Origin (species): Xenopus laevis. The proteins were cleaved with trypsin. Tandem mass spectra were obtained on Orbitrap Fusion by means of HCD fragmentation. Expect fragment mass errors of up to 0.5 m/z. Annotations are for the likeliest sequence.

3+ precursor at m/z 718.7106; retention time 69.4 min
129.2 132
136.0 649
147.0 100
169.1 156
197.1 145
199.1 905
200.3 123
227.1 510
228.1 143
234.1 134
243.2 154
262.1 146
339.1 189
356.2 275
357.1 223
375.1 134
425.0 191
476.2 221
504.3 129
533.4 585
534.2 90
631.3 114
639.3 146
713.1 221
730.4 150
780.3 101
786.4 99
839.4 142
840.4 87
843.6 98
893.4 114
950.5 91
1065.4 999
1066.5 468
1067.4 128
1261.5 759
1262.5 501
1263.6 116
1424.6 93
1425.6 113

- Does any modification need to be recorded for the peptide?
  No, none.

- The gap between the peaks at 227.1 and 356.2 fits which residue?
  The match is glutamate (E): gap 129.1, residue mass 129.0.

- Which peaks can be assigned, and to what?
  [(147.0, "y1 +K"), (476.2, "y4 +SNK"), (639.3, "y5 +Y"), (839.4, "y7 +AE"), (1065.4, "y9 +PE"), (533.4, "y9 2+"), (1261.5, "y11 +PV"), (631.3, "y11 2+"), (1424.6, "y12 +Y"), (786.4, "y13 2+ +F"), (843.6, "y14 2+ +N"), (227.1, "b2 +II"), (356.2, "b3 +E"), (730.4, "b6 +INF"), (893.4, "b7 +Y"), (199.1, "a2"), (136.0, "imm Y"), (840.4, "y7 isotope"), (1066.5, "y9 isotope"), (1262.5, "y11 isotope")]

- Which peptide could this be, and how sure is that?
  IIEINFYPVPEAEYSNKK 99%

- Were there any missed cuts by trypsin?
  The missed-cleavage count is 1, with no cut after K17.

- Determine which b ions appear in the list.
  b2, b3, b6 and b7.

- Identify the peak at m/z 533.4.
  Ion y9 2+ is the peak at m/z 533.4: the last 9 residues (PEAEYSNKK), charge 2+.